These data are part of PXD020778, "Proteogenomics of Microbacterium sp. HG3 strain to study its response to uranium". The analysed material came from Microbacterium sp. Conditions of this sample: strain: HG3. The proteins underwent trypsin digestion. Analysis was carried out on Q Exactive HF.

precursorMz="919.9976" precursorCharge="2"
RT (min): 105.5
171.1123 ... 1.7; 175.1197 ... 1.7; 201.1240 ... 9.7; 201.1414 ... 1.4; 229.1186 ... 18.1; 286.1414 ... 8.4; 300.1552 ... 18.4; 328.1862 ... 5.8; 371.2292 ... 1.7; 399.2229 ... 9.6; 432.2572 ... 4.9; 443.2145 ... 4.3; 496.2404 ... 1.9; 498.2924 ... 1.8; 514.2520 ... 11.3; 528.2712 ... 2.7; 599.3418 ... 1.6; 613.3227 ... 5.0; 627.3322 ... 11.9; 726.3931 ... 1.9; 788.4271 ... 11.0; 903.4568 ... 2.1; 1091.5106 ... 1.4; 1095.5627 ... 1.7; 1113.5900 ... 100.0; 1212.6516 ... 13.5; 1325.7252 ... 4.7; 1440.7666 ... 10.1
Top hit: DIAVDLVPLDGAVESAVR
Probability correct: 0.99
Formula: C80H135N21O28 | Intensity explained: 94% | Protein: ATP phosphoribosyltransferase (hisG, A0AAJ5VED9) | Position in protein: 129-146 | Observed mass: 1837.981 Da | Residues the ladder does not order: D1-I2, P8-L9, G11-E14, S15-V17
Fragment assignments:
  1113.5900 y11
  300.1552 b3
  229.1186 b2
  1212.6516 y12
  627.3322 b6
  514.2520 b5
  788.4271 y8
  1440.7666 y14
  201.1240 a2
  399.2229 b4
  286.1414 internal-AVD
  328.1862 internal-VDL
  432.2572 y4
  1325.7252 y13
  903.4568 y9
  726.3931 b7
  496.2404 b5-H2O
  175.1197 y1
  1095.5627 y11-H2O
  171.1123 internal-AV
  371.2292 a4
  599.3418 a6